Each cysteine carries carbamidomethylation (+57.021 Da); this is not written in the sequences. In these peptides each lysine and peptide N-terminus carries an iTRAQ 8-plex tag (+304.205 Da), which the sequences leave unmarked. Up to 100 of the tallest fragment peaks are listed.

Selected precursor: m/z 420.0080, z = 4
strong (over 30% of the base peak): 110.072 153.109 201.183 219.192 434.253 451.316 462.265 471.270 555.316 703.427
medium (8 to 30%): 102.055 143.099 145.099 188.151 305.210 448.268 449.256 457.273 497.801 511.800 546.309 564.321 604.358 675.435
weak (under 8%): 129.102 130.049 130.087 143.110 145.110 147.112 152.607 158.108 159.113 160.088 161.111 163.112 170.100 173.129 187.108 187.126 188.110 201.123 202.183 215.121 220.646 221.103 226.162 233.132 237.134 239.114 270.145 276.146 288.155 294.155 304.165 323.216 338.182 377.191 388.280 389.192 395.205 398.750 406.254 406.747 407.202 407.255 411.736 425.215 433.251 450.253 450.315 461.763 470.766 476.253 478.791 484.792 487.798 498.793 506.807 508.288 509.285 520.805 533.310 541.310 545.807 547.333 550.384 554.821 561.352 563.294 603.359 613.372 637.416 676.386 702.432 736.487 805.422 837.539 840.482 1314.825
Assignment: ELGVHTVSVK
Confidence: very high
Could also be: nothing close
Elemental formula: C61[13C]14H129N19[15N]2O21; Monoisotopic mass: 1676.0082 Da; Precursor mass error: -3.2 ppm; Bonds covered: 9 of 9; From protein: Putative filamin-A isoform X4 (C7M84_021889, A0A3R7Q393); Organism: Penaeus vannamei
Peak annotations: {"imm E": 102.055, "imm H": 110.072, "int VS-CO": 159.113, "int TV-CO": 173.129, "int VS": 187.108, "int TV": 201.123, "int HT-H2O": 221.103, "y1++": 226.162, "int VH": 237.134, "int HT": 239.114, "int TVS-H2O": 270.145, "int TVS": 288.155, "int GVH": 294.155, "intact tag": 305.210, "int VHT": 338.182, "int GVHT": 395.205, "int HTVS": 425.215, "b1+": 434.253, "y1+": 451.316, "b6-H2O++": 462.265, "b6++": 471.270, "y6-H2O++": 478.791, "y6++": 487.798, "b7-H2O++": 511.800, "b7++": 520.805, "b2+": 547.333, "y2+": 550.384, "b8-H2O++": 555.316, "b8++": 564.321, "b3+": 604.358, "y3+": 637.416, "a4+": 675.435, "b4+": 703.427, "y4+": 736.487, "y5+": 837.539, "b5+": 840.482}

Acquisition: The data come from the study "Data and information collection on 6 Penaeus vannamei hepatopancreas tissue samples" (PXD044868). Sample species: Penaeus vannamei. Sample details: material: hepatopancreas; treatment: white spot syndrome virus infection; time: 12 h post infection. Proteins were subjected to digestion with trypsin. The instrument was Q Exactive HF.